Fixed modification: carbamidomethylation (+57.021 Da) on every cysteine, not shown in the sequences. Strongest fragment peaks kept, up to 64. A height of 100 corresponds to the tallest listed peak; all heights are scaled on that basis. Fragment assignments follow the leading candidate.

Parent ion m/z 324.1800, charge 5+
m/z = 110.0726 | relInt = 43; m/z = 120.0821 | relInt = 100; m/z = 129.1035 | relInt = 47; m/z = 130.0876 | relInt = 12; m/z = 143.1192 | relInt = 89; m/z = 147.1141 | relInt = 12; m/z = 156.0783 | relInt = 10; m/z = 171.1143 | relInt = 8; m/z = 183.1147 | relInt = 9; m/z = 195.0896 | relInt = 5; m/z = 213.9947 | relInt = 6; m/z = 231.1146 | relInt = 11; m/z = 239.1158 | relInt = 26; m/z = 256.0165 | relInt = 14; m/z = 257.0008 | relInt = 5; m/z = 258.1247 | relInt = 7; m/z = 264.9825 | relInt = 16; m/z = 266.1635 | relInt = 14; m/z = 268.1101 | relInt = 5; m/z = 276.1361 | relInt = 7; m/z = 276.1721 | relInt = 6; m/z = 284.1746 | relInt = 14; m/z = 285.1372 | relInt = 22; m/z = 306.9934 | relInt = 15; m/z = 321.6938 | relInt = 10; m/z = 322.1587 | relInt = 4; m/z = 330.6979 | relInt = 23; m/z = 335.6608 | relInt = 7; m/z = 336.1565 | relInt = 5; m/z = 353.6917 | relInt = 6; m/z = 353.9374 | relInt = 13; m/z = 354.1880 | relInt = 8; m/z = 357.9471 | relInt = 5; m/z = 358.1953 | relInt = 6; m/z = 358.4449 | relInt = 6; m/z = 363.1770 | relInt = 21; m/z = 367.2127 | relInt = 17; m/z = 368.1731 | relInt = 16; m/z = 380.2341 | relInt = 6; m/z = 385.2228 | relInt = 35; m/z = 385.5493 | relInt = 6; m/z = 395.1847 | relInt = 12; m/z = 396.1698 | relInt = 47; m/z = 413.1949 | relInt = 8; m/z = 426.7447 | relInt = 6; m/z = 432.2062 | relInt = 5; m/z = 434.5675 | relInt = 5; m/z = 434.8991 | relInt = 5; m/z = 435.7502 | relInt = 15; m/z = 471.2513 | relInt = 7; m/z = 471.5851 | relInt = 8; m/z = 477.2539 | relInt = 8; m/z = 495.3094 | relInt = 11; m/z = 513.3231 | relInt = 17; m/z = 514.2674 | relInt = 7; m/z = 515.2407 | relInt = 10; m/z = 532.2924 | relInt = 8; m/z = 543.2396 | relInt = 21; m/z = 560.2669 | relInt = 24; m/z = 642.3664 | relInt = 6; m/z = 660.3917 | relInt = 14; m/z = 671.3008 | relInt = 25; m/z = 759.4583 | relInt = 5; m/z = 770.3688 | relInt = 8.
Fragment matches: 147.11 y1 +K | 284.17 y2 +H | 385.22 y3 +T | 513.32 y4 +K | 660.39 y5 +F | 330.70 y5++ | 759.46 y6 +V | 380.23 y6++ | 171.11 b2 +GL | 129.10 y1-H2O | 130.09 y1-NH3 | 266.16 y2-H2O | 367.21 y3-H2O | 495.31 y4-H2O | 321.69 y5-H2O++ | 435.75 y7-NH3++ | 143.12 a2 | 239.12 internal-TH | 276.14 internal-QF | 276.17 internal-FK | 285.14 internal-FH | 413.19 internal-QFH | 432.21 internal-FHF | 560.27 internal-QFHF | 110.07 immonium H | 120.08 immonium F
Best candidate: GLQFHFQVFKTHK, 0.90
Molecular formula: C78H113N21O17
Calculated mass: 1615.8623 Da
Precursor error: +0.8 ppm
Bonds covered: 7 of 12
Order not fixed by the main ion series: G1-L2, Q3-Q7

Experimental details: Source species: Homo sapiens. Peptides were produced with trypsin as the protease. Fragmentation type: HCD.